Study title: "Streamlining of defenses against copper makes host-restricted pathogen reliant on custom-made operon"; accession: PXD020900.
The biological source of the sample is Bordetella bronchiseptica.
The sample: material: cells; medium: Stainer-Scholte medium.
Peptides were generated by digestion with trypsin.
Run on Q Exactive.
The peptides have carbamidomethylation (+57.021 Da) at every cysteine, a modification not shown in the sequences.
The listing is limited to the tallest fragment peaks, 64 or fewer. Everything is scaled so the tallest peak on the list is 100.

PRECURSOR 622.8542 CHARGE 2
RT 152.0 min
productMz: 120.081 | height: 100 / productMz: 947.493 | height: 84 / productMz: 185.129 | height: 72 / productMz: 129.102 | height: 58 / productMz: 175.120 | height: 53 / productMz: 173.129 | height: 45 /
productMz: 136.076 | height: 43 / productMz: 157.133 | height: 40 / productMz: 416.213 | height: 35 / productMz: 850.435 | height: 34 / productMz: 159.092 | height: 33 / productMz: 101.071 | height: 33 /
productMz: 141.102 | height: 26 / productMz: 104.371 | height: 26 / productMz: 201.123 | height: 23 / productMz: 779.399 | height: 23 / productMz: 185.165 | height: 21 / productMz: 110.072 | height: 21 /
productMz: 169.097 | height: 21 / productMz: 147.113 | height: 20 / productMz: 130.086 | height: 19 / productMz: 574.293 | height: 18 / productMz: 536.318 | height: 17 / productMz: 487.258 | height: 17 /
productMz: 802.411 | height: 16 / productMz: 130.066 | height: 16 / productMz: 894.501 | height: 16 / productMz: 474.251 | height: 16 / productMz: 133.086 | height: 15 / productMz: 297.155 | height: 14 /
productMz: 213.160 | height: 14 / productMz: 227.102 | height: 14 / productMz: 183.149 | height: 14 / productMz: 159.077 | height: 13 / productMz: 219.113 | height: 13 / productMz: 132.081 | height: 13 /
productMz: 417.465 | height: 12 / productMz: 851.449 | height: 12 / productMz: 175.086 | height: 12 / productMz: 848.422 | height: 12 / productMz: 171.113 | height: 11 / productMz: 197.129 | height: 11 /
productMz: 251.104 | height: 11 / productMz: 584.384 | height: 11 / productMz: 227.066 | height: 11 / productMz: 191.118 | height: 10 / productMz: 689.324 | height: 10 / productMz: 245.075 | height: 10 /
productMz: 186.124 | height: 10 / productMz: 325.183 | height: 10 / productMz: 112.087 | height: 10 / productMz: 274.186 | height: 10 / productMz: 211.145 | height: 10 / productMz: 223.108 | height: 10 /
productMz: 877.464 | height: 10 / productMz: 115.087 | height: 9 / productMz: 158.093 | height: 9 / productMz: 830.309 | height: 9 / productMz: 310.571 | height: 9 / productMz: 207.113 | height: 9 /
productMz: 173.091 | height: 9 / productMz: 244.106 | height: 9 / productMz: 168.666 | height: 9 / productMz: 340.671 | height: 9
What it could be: {"LALPAQDYVVR": "firm, 99%"}
PTMs: none; Precursor error: +1.1 ppm; Share of listed intensity explained: 34%; Backbone bonds with an ion: 7 of 10; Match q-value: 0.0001; Source protein: Ribonuclease P protein component (rnpA, Q7WDJ7); Location: 83-93; Taxon: Bordetella bronchiseptica; Neutral mass: 1243.694 Da
Marked peaks: 101.071 = immonium Q, 112.087 = immonium R-NH3, 136.076 = immonium Y, 157.133 = a2+, 158.093 = y1-NH3+, 175.120 = y1+, 185.129 = b2+, 274.186 = y2+, 297.155 = PAQ internal, 474.251 = y8++, 536.318 = y4+, 779.399 = y6+, 850.435 = y7+, 947.493 = y8+